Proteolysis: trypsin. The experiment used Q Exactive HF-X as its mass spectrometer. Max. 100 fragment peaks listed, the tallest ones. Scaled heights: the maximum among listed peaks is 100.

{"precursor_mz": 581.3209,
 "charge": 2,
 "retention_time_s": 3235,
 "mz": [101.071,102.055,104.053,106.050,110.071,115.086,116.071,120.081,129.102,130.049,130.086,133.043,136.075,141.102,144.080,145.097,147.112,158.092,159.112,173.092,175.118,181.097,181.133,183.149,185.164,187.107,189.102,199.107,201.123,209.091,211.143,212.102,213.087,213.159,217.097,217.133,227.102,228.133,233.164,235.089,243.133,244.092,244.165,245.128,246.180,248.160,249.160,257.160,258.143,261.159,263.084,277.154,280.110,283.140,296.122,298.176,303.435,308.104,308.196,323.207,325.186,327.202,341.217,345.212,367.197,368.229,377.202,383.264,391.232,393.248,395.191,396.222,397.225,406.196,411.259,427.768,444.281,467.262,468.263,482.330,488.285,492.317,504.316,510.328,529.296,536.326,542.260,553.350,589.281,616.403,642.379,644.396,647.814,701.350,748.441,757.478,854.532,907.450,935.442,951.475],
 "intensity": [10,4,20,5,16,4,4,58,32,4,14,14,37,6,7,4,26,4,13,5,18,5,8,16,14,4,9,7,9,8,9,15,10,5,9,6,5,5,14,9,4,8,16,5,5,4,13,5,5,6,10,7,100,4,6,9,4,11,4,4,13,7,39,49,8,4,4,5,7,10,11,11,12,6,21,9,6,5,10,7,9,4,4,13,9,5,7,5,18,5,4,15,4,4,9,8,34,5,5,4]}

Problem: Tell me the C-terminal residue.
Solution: Lysine, written K.

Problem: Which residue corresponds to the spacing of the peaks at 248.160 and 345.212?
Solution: They sit 97.052 apart, and that matches proline (P) (residue mass 97.053).

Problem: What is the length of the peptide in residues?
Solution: A total of 10 residues.

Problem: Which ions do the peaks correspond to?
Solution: 280.110 is a2 | 120.081 is immonium F | 345.212 is y3 | 854.532 is y8 | 129.102 is y1-H2O | 147.112 is y1 | 411.259 is PLSL internal | 644.396 is y6 | 133.043 is a1 | 130.086 is y1-NH3 | 510.328 is PLSLV internal | 308.104 is b2 | 427.768 is y8++ | 298.176 is PLS internal | 757.478 is y7 | 327.202 is y3-H2O | 444.281 is y4 | 248.160 is y2

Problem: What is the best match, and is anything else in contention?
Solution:
1. C[+57.0215]FPLSLVPTK (prob. 99%)